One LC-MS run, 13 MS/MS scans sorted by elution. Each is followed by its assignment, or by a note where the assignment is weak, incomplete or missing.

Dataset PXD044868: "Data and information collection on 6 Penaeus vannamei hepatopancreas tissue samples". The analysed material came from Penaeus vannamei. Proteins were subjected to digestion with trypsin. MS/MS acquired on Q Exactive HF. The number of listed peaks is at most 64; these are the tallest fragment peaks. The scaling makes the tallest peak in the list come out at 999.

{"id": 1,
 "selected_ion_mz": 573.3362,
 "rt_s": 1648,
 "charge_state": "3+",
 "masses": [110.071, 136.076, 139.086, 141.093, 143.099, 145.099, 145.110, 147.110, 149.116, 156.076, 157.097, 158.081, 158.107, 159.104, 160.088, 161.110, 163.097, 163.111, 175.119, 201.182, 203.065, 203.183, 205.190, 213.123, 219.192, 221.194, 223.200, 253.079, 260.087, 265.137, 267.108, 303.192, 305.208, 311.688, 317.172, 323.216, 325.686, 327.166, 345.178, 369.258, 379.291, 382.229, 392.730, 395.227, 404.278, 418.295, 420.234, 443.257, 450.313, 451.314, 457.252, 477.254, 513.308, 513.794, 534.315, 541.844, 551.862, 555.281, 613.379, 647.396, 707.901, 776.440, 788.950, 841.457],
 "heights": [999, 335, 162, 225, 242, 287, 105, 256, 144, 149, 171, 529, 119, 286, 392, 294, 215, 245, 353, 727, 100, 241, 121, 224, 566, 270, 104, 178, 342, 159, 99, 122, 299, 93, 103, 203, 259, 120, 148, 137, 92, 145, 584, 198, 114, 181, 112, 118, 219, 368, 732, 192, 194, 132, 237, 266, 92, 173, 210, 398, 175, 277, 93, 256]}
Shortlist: no reliable match

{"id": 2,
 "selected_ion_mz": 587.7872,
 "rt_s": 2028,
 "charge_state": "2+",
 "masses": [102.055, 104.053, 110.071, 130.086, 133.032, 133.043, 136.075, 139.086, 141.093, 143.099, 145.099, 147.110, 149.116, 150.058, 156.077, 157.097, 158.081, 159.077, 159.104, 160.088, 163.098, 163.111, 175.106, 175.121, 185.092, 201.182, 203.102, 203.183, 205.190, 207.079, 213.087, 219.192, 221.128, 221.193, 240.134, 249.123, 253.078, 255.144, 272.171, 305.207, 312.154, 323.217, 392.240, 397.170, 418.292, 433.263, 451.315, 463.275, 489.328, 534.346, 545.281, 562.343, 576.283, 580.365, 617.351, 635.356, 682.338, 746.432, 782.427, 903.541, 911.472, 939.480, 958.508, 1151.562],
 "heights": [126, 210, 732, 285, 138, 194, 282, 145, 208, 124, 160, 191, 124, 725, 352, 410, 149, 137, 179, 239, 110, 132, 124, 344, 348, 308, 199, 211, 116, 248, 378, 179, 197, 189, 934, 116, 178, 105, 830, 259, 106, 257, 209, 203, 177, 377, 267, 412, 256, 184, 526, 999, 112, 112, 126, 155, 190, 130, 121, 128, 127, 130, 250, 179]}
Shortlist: {"[+304.2054]-QTTFEGGM": "80%"}
Annotated peaks: y1 at 150.058, b1 at 433.263, cleaved tag at 305.207, y2 at 207.079, imm M at 104.053, b3 at 635.356, b5 at 911.472, b3-H2O at 617.351, imm E at 102.055, b4 at 782.427

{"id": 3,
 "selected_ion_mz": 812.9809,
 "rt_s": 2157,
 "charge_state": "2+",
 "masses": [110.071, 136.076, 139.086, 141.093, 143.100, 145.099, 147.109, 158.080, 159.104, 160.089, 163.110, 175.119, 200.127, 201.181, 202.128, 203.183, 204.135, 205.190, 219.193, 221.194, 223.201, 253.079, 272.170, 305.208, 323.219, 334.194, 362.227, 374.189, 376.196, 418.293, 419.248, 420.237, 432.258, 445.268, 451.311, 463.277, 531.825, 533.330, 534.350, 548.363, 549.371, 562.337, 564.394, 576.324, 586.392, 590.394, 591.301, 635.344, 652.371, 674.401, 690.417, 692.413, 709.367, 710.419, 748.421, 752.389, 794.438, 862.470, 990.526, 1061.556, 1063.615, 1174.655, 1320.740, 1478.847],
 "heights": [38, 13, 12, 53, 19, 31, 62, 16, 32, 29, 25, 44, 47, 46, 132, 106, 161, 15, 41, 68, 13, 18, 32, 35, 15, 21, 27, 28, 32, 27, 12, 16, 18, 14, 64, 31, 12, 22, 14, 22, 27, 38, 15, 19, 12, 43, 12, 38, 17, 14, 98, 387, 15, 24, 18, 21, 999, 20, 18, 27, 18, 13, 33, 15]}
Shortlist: {"[+304.2054]-GTVWNQAIK[+304.2054]": "90%"}
PTMs: an iTRAQ 8-plex tag on the N-terminus and an iTRAQ 8-plex tag on K9 | Calculated mass: 1623.9558 Da
Annotated peaks: y1 at 451.311, b3 at 562.337, cleaved tag at 305.208, b2 at 463.277, b1 at 362.227, b7 at 1061.556, b5 at 862.470, b4 at 748.421, y6 at 1063.615, b6 at 990.526, y2 at 564.394, a3 at 534.350, b2-H2O at 445.268, b8 at 1174.655

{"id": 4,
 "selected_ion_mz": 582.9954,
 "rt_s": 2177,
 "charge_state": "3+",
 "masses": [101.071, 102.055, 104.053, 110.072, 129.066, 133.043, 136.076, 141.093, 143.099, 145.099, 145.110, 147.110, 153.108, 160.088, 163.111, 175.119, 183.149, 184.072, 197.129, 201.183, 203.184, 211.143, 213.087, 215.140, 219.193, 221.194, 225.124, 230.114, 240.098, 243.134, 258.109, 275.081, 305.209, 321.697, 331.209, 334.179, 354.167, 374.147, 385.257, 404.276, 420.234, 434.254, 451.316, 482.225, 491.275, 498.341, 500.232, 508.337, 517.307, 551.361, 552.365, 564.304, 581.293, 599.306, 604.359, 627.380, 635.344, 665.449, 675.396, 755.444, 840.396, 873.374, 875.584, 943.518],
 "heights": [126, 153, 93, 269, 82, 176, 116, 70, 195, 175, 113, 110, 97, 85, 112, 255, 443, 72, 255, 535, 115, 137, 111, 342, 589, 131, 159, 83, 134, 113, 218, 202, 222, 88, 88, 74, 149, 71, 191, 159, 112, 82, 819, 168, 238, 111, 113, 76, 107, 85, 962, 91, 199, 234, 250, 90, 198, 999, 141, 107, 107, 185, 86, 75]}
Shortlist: {"[+304.2054]-EGIAQSTQEIPIR with an M+1 precursor": "90%"}
PTMs: an iTRAQ 8-plex tag on the N-terminus | Calculated mass: 1744.9626 Da
Annotated peaks: y1 at 175.119, b3 at 604.359, b2 at 491.275, cleaved tag at 305.209, y3 at 385.257, imm E at 102.055, b4 at 675.396, imm Q at 101.071, y7-NH3²⁺ at 420.234, y4 at 498.341, y6 at 755.444, y5 at 627.380, b1 at 434.254, y8 at 943.518

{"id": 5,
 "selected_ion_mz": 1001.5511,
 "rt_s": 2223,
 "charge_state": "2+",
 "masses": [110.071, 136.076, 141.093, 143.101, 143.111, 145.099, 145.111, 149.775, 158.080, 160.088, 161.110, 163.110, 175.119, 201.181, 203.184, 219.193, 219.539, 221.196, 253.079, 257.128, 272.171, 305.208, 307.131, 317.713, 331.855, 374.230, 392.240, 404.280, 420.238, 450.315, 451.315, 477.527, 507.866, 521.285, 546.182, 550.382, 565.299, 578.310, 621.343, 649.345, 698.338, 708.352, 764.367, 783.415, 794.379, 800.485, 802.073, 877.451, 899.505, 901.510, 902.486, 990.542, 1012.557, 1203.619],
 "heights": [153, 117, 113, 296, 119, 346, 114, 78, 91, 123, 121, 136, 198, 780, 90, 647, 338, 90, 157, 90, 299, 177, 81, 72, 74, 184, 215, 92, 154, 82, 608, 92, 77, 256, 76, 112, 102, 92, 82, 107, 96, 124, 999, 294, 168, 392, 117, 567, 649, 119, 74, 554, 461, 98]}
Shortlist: {"[+304.2054]-SEGADIIPN[+0.9840]SYVK[+304.2054]": "90%"}
PTMs: an iTRAQ 8-plex tag on the N-terminus, deamidation on N9 and an iTRAQ 8-plex tag on K13 | Calculated mass: 2001.0880 Da
Annotated peaks: b5 at 764.367, y1 at 451.315, b6 at 877.451, b7 at 990.542, y6 at 1012.557, y4 at 800.485, b2 at 521.285, b1 at 392.240, imm Y at 136.076, y2 at 550.382, b4 at 649.345, b3 at 578.310

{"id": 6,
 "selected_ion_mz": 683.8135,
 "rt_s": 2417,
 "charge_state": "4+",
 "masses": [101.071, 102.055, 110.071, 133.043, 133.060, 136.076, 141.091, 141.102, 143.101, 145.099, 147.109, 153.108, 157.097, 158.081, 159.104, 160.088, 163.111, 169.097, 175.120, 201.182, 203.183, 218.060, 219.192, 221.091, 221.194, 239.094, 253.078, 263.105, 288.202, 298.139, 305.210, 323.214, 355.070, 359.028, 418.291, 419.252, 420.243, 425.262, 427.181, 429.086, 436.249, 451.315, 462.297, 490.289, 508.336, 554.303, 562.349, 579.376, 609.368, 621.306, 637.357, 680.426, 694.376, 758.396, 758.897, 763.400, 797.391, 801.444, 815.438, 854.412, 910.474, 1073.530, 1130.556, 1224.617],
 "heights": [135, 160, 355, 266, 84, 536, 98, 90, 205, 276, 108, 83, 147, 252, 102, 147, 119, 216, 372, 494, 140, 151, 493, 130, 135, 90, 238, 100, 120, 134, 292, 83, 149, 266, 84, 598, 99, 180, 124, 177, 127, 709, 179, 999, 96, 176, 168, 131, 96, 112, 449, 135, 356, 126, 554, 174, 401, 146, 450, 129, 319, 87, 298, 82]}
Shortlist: {"[+304.2054]-NAFGC[+57.0215]FDEN[+0.9840]NQGYINEEHLR": "30%", "[+304.2054]-NAFGC[+57.0215]FDENNQGYINEEHLR with an M+1 precursor": "25%", "[+304.2054]-NAFGC[+57.0215]FDENN[+0.9840]QGYINEEHLR": "25%", "[+304.2054]-NAFGC[+57.0215]FDENNQ[+0.9840]GYINEEHLR": "10%"}
Protein match: Putative myosin regulatory light chain 2 smooth muscle (C7M84_016912, A0A423SLL0) | Position in protein: 105-124
Annotated peaks, assuming the first: b2 at 490.289, b1 at 419.252, imm Y at 136.076, b3 at 637.357, y6 at 797.391, y1 at 175.120, b4 at 694.376, imm H at 110.071, y7 at 910.474, y9 at 1130.556, cleaved tag at 305.210, imm C(cam) at 133.043, y3 at 425.262, a2 at 462.297, y4 at 554.303, imm E at 102.055, imm Q at 101.071, b5 at 854.412, y2 at 288.202, y10-NH3²⁺ at 621.306, a3 at 609.368, y8 at 1073.530

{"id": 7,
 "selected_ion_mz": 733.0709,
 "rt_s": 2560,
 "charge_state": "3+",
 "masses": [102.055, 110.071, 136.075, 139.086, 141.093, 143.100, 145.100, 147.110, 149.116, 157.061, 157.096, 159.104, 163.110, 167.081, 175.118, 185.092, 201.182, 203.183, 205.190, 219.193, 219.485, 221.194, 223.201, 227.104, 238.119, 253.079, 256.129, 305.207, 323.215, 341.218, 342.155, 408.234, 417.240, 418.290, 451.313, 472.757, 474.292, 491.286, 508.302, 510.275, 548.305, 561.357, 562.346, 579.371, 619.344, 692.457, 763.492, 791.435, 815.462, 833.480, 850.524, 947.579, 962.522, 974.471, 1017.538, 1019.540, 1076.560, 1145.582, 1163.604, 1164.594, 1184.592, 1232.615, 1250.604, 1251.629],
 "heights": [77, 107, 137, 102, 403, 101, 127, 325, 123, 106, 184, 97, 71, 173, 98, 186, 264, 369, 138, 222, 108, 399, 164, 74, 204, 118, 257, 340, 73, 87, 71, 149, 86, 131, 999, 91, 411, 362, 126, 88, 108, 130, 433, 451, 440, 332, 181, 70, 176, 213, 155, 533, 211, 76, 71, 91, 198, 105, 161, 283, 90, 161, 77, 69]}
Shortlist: {"[+304.2054]-WGALTEGGSSPSALQK[+304.2054]": "99%"}
PTMs: an iTRAQ 8-plex tag on the N-terminus and an iTRAQ 8-plex tag on K16 | Calculated mass: 2196.2000 Da
Annotated peaks: y1 at 451.313, y6 at 947.579, y2 at 579.371, b3 at 619.344, y2-NH3 at 562.346, y6²⁺ at 474.292, b1 at 491.286, y3 at 692.457, int PSA at 256.129, b5 at 833.480, b6 at 962.522, int PSA-H2O at 238.119, b8 at 1076.560, int SP at 185.092, int SP-CO at 157.096, y4 at 763.492, b5-H2O at 815.462, int SP-H2O at 167.081, b10-H2O at 1232.615, b9 at 1163.604, y5 at 850.524, b2 at 548.305, b9-H2O at 1145.582, b7 at 1019.540, b10 at 1250.604, imm E at 102.055

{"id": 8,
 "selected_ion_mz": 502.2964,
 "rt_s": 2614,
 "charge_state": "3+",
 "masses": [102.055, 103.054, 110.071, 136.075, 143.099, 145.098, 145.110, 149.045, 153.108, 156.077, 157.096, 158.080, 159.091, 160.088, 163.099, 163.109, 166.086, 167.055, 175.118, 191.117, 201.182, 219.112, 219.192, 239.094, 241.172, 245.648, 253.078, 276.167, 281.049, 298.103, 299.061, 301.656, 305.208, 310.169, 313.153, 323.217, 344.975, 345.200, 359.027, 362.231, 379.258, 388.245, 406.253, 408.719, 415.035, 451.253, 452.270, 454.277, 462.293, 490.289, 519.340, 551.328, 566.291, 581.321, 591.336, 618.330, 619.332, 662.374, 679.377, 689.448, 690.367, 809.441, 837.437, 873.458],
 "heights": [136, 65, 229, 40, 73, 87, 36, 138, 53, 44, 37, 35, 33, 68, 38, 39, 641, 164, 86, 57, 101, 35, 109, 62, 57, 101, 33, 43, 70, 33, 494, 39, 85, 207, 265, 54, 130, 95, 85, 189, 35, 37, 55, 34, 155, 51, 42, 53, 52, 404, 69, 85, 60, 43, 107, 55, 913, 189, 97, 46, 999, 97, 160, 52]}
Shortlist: {"[+304.2054]-TLLGHLDYIR": "85%"}
PTMs: an iTRAQ 8-plex tag on the N-terminus | Calculated mass: 1503.8716 Da | Protein match: Coatomer subunit alpha (C7M84_017565, A0A3R7NR42) | Position in protein: 330-339
Annotated peaks: imm H at 110.071, y5 at 679.377, y1 at 175.118, b2 at 519.340, y4 at 566.291, b1 at 406.253, y7 at 873.458, b4 at 689.448, imm Y at 136.075, y6²⁺ at 408.719

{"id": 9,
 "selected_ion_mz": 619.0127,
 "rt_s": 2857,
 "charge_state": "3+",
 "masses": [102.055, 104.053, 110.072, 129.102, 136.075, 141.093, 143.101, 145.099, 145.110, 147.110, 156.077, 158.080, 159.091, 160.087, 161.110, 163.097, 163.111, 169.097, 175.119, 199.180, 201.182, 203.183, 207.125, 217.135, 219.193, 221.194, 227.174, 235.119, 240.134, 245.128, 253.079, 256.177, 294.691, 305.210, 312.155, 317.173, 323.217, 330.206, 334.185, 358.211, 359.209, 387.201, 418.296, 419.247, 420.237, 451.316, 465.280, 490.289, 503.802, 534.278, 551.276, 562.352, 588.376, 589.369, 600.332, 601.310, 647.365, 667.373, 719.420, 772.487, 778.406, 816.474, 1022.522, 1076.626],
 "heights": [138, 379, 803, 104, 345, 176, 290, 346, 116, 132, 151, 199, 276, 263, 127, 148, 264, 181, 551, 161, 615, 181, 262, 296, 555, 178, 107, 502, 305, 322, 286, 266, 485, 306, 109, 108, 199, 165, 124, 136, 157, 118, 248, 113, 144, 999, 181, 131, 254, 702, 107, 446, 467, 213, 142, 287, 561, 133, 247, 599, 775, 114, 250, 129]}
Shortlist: {"[+304.2054]-NDLMPFLMHK[+304.2054] with an M+1 precursor": "99%"}
PTMs: an iTRAQ 8-plex tag on the N-terminus and an iTRAQ 8-plex tag on K10 | Calculated mass: 1853.0153 Da | Protein match: Uncharacterized protein (C7M84_013623, A0A423SVJ0) | Position in protein: 92-101
Annotated peaks: y1 at 451.316, imm H at 110.072, b4 at 778.406, b2 at 534.278, b3 at 647.365, y2²⁺ at 294.691, y2 at 588.376, imm M at 104.053, cleaved tag at 305.210, b6 at 1022.522, y3 at 719.420, int PFL at 358.211, y5²⁺ at 490.289, y6 at 1076.626

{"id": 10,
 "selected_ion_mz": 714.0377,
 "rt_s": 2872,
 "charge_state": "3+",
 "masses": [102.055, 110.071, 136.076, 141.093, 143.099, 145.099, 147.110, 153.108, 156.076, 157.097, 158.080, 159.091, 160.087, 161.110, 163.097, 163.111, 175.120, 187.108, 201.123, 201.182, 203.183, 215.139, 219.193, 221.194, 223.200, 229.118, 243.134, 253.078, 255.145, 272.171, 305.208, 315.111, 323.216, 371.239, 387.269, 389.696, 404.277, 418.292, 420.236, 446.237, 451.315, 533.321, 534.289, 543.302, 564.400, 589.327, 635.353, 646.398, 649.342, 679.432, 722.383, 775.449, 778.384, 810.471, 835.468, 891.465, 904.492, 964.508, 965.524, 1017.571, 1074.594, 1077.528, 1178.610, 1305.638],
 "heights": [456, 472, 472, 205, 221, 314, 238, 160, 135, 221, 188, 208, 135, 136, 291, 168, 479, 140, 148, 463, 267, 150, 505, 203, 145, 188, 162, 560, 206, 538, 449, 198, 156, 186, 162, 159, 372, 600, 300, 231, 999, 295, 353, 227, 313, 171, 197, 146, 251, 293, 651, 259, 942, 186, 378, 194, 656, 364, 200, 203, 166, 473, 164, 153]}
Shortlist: {"[+304.2054]-DTQEIADVEISTYVPR": "99%"}
PTMs: an iTRAQ 8-plex tag on the N-terminus | Calculated mass: 2139.1002 Da
Annotated peaks: b4 at 778.384, y6 at 722.383, y2 at 272.171, y1 at 175.120, b7 at 1077.528, imm Y at 136.076, imm E at 102.055, y7 at 835.468, y8 at 964.508, b1 at 420.236, b3 at 649.342, y2-NH3 at 255.145, y5 at 635.353, b5 at 891.465, y3 at 371.239, y10 at 1178.610, b9 at 1305.638

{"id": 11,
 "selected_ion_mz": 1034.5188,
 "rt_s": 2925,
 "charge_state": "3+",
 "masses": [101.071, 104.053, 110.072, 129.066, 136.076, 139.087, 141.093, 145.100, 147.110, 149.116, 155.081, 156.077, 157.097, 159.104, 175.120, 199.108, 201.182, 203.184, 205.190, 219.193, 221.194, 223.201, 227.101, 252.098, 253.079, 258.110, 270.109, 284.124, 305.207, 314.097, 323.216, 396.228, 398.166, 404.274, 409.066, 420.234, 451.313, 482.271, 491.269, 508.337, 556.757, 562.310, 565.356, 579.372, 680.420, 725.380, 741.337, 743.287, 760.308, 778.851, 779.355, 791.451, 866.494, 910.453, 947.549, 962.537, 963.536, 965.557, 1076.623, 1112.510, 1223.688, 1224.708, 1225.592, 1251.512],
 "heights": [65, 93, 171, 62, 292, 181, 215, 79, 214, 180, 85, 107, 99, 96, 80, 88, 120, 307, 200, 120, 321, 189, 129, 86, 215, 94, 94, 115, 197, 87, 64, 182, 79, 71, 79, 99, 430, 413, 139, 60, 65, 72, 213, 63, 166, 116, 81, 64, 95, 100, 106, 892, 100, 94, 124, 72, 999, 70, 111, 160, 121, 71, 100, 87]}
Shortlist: {"TEDGTANAGGDYVGAEGTLVFLPGETQK[+304.2054]": "90%"}
PTMs: an iTRAQ 8-plex tag on K28 | Calculated mass: 3100.5144 Da | Protein match: Calx-beta domain-containing protein (C7M84_009545, A0A3R7PHL7) | Position in protein: 376-403
Annotated peaks: y6 at 963.536, y4-H2O at 791.451, y1 at 451.313, y6²⁺ at 482.271, imm Y at 136.076, y4-H2O²⁺ at 396.228, y3 at 680.420, y8 at 1223.688, int PGE at 284.124, y7 at 1076.623, y5 at 866.494, b8 at 760.308, b13 at 1251.512, imm Q at 101.071, b8-NH3 at 743.287, y2 at 579.372

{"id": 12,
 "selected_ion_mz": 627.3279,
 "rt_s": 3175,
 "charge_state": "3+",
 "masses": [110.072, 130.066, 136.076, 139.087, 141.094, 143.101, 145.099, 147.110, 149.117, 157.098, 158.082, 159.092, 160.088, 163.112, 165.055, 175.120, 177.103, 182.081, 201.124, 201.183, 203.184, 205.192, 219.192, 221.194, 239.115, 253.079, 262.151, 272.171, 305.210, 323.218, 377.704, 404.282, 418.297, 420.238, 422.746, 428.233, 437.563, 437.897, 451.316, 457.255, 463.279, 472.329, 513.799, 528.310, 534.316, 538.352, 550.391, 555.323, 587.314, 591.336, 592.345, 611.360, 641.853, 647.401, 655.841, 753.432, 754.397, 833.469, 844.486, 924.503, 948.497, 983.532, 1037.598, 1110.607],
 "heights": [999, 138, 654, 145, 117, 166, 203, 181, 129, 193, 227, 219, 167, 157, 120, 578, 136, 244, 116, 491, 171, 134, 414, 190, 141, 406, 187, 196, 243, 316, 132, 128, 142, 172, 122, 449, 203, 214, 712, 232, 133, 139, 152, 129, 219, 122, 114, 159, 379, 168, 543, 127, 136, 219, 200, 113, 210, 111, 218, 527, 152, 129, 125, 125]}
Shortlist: {"[+304.2054]-GTAIHELM[+15.9949]HAIGFY": "70%"}
Annotated peaks: imm H at 110.072, imm Y at 136.076, b8²⁺ at 587.314, y1 at 182.081, cleaved tag at 305.210, b6²⁺ at 457.255, b4 at 647.401, b3 at 534.316, b9²⁺ at 655.841, b7²⁺ at 513.799, b2 at 463.279

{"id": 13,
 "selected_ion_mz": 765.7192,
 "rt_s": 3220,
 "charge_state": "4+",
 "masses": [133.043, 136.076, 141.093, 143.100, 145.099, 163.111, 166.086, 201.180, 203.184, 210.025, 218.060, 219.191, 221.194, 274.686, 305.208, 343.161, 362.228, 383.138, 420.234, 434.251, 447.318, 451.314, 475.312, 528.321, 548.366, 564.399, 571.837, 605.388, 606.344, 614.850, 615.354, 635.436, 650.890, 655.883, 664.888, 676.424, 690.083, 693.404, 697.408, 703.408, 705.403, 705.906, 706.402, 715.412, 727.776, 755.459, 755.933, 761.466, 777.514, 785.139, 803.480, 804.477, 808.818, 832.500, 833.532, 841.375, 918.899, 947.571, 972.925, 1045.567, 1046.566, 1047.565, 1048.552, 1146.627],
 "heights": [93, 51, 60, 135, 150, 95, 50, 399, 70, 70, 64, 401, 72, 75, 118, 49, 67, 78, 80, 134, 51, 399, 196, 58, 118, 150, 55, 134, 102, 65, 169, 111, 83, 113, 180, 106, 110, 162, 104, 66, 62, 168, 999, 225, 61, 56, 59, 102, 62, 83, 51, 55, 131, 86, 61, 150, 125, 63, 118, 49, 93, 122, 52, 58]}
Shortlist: {"[+304.2054]-EIGK[+304.2054]LEDK[+304.2054]LELTAAAIK[+304.2054] with an M+1 precursor": "99%"}
PTMs: an iTRAQ 8-plex tag on the N-terminus, an iTRAQ 8-plex tag on K4, an iTRAQ 8-plex tag on K8 and an iTRAQ 8-plex tag on K17 | Calculated mass: 3057.8724 Da | Protein match: Putative collagen alpha-1(V) chain isoform X2 (C7M84_023331, A0A3R7MIH1) | Position in protein: 194-210
Annotated peaks: y1 at 451.314, y2 at 564.399, b1 at 434.251, b14³⁺ at 808.818, y3 at 635.436, b10³⁺ at 690.083, b7²⁺ at 697.408, b12³⁺ at 761.466, b15³⁺ at 832.500, b13³⁺ at 785.139, y5 at 777.514, y10²⁺ at 833.532, b11³⁺ at 727.776